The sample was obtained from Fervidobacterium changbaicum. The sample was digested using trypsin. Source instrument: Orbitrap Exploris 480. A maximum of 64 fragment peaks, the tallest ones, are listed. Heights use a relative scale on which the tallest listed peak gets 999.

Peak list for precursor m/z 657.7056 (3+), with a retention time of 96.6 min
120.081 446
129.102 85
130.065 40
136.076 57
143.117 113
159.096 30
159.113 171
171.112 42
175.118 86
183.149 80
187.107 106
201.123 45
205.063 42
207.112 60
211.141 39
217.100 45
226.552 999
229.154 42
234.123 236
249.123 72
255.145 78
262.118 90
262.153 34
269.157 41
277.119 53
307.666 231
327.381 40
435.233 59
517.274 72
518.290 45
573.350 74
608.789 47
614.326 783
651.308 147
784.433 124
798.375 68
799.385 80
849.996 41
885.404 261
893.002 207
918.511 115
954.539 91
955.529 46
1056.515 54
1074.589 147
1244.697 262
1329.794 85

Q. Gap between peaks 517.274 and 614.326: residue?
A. Here the gap is 97.052, a match for proline (P) with its residue mass of 97.053.

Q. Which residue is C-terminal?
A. Arginine, R.

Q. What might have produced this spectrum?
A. SVSFDRLIVGLGIPGVGER
Chance of being right: 0.99

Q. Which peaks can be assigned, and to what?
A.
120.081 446 immonium F
129.102 85 unassigned
130.065 40 unassigned
136.076 57 unassigned
143.117 113 internal GL-CO
159.096 30 unassigned
159.113 171 a2
171.112 42 internal GL
175.118 86 y1
183.149 80 unassigned
187.107 106 b2
201.123 45 unassigned
205.063 42 unassigned
207.112 60 unassigned
211.141 39 unassigned
217.100 45 unassigned
226.552 999 unassigned
229.154 42 unassigned
234.123 236 unassigned
249.123 72 unassigned
255.145 78 unassigned
262.118 90 unassigned
262.153 34 unassigned
269.157 41 unassigned
277.119 53 unassigned
307.666 231 y6(2+)
327.381 40 unassigned
435.233 59 unassigned
517.274 72 y5
518.290 45 unassigned
573.350 74 unassigned
608.789 47 unassigned
614.326 783 y6
651.308 147 unassigned
784.433 124 y8
798.375 68 unassigned
799.385 80 unassigned
849.996 41 unassigned
885.404 261 unassigned
893.002 207 y17(2+)
918.511 115 b8
954.539 91 y10
955.529 46 unassigned
1056.515 54 unassigned
1074.589 147 b10
1244.697 262 b12
1329.794 85 unassigned

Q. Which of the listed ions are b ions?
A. b2, b8, b10 and b12.

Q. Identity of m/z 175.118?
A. Ion: y1. m/z: 175.118. Corresponds to the last residue (R), charge 1+.

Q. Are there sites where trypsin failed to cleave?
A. Yes, 1: after R6.

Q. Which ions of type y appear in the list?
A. y1, y5, y6, y8, y10 and y17.